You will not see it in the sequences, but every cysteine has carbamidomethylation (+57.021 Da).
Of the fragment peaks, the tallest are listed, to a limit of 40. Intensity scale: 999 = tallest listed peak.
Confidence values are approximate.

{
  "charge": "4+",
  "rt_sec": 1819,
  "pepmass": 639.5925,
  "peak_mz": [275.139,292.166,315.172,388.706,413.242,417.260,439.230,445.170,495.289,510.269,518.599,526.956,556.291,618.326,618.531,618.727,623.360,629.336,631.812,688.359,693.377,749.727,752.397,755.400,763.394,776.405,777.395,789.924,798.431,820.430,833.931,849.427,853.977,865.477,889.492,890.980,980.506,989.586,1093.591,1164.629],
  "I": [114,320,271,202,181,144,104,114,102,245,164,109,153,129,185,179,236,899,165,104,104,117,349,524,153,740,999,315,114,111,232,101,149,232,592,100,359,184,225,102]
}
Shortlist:
1. YKWEEIKPQVDHIIFPDNKR, probability 90%
Mods: none
Elemental formula: C119H179N31O32
Precursor mass error: +3.0 ppm
Share of listed intensity explained: 63%
Bonds covered: 9 of 19
From protein: Adenosylhomocysteinase (ahcY, Q1CY84)
Position in protein: 359-378
Taxon: Myxococcus xanthus
Fragment annotation: [(275.139, "b2-NH3+"), (292.166, "b2+"), (315.172, "y5++"), (388.706, "y6++"), (417.260, "y3+"), (445.170, "internal WEE"), (518.599, "b12+++"), (526.956, "y13+++"), (556.291, "b13+++"), (629.336, "y5+"), (693.377, "y17+++"), (755.400, "y18+++"), (776.405, "y6+"), (777.395, "b12++"), (789.924, "y13++"), (833.931, "b13++"), (849.427, "b6+"), (853.977, "y14++"), (889.492, "y7+")]
Likely co-fragmented peptide: LALDLEIATYR, charge 2, m/z 639.36; its peaks: b4+ 413.242, y3+ 439.230, y4+ 510.269, y6+ 752.397, y7+ 865.477, y8+ 980.506, y9+ 1093.591, y10+ 1164.629

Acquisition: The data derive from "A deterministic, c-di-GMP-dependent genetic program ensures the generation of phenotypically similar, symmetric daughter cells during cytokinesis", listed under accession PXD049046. Sampled organism(s): Myxococcus xanthus. Recorded for this sample: material: cells; treatment: biotin 100 µM and cephalexin 35 µg/ml; time: 4 h; medium: 1% CTT liquid medium; extract: streptavidin enrichment of biotinylated proteins, on-bead tryptic digest. Protease for the digest: trypsin. Fragmentation: HCD; instrument: Orbitrap Exploris 480.